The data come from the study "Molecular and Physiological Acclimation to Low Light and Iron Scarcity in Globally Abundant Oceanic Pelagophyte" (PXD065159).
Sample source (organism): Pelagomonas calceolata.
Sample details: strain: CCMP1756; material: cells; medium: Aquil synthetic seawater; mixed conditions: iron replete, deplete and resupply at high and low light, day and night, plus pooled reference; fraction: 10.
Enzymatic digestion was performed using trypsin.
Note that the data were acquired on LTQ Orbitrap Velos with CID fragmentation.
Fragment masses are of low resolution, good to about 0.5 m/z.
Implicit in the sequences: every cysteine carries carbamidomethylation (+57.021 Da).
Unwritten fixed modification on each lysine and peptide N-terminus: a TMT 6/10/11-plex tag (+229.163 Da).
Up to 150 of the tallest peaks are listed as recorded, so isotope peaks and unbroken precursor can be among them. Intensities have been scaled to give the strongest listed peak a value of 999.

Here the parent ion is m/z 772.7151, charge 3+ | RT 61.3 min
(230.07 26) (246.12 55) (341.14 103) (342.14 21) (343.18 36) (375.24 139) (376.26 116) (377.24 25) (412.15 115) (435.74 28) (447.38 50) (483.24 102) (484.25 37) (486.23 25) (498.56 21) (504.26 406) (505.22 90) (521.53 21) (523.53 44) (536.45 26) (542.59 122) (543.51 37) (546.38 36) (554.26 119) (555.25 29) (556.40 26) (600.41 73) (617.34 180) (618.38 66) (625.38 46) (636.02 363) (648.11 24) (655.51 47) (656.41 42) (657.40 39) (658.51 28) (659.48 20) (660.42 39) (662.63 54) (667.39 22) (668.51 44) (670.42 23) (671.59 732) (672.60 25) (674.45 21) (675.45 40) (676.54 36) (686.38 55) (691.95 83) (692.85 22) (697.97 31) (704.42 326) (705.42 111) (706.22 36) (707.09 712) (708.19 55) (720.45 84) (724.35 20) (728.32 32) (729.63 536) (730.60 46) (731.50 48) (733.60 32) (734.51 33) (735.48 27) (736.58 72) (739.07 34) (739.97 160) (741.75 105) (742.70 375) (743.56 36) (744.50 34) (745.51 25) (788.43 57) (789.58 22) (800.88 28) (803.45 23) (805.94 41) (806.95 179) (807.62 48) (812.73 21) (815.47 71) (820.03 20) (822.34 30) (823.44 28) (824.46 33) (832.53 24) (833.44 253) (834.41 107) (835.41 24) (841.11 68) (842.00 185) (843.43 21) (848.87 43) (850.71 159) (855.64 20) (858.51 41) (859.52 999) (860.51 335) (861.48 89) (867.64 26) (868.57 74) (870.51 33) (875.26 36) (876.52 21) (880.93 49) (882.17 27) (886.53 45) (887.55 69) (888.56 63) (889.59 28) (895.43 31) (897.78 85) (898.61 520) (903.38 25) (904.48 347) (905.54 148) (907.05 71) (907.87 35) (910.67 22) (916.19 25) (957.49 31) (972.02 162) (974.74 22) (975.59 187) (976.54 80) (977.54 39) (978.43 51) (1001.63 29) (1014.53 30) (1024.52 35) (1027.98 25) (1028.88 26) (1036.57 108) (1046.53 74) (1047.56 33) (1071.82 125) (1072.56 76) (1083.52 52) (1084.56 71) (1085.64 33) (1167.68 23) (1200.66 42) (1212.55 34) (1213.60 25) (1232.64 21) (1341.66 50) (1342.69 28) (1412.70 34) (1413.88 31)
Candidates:
1) LAMDAGAPGADAAAAESLEEAR (prob. 99%)
Error: -1.4 ppm
Matched intensity: 59%
Bond coverage: 15 of 21
From protein: MIF4G-like type 1 domain-containing protein (PECAL_6P05040, A0A8J2X4H0)
Protein's organism: Pelagomonas calceolata
Matched peaks: 246.12: y2, 375.24: y3, 486.23: y4-H2O, 504.26: y4, 505.22: y4 isotope, 617.34: y5, 618.38: y5 isotope, 636.02: b12(2+), 660.42: b4, 671.59: b13(2+), 686.38: y6-H2O, 704.42: y6, 705.42: y6 isotope, 707.09: b14(2+), 720.45: y15-H2O(2+), 729.63: y15(2+), 731.50: b5, 742.70: b15(2+), 788.43: b6, 789.58: b6 isotope, 806.95: b16(2+), 815.47: y7-H2O, 833.44: y7, 834.41: y7 isotope, 850.71: b17(2+), 859.52: b7, 860.51: b7 isotope, 904.48: y8, 905.54: y8 isotope, 957.49: y9-H2O, 975.59: y9, 976.54: y9 isotope, 1046.53: y10, 1047.56: y10 isotope, 1071.82: b21(2+), 1084.56: b10, 1085.64: b10 isotope, 1232.64: y12, 1341.66: b13, 1412.70: b14, 1413.88: b14 isotope